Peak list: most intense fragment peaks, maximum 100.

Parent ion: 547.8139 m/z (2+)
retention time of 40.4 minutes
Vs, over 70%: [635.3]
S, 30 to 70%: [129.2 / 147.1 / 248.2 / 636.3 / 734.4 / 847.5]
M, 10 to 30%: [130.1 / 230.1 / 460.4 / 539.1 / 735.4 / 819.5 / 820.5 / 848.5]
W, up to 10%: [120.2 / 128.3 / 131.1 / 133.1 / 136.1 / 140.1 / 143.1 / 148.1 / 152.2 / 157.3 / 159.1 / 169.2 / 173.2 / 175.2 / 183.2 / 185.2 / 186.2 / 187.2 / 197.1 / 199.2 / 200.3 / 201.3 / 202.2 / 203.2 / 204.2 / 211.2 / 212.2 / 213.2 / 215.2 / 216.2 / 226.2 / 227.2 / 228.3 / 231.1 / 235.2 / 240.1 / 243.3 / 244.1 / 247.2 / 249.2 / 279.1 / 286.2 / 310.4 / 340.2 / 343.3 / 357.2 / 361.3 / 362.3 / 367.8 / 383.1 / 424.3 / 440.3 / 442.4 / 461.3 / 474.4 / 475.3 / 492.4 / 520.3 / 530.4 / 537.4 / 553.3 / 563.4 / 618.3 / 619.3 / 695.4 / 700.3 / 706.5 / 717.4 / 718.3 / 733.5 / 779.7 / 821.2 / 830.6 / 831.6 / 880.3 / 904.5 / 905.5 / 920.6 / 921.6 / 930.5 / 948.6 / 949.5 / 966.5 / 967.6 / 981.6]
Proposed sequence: RSLYDVLTK
Reliability: near certain, 99%
Elemental formula: C49H83N13O15; Calculated monoisotopic mass: 1093.6132 Da; Mass error: +0.1 ppm; Matched intensity: 69%; Measured neutral mass: 1093.613 Da
Peak assignments: y1 (147.1); y2 (248.2); y3 (361.3); y4 (460.4); b2 (244.1); b3 (357.2); b4 (520.3); b5 (635.3); b6 (734.4); b7 (847.5); b8 (948.6); y2-18 (230.1); b5-17 (618.3); b6-17 (717.4); b8-18 (930.5); a1 (129.2); a7 (819.5); parent-18^2+ (539.1); Imm-Y (136.1); y4 13C (461.3); b5-17 13C (619.3); b5 13C (636.3); b6 13C (735.4); b7 13C (848.5); b8 13C (949.5)

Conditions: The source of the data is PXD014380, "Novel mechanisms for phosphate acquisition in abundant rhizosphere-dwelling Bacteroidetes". Source organism: Flavobacterium sp. 316. Experimental condition: strain: DSM2064 (UW101); treatment: phosphate deplete; dose: 50 µM KH2PO4; medium: Minimal A medium with glucose. enzyme=trypsin. Acquisition was done on Orbitrap Fusion ETD. Fragment tolerance: 0.5 m/z.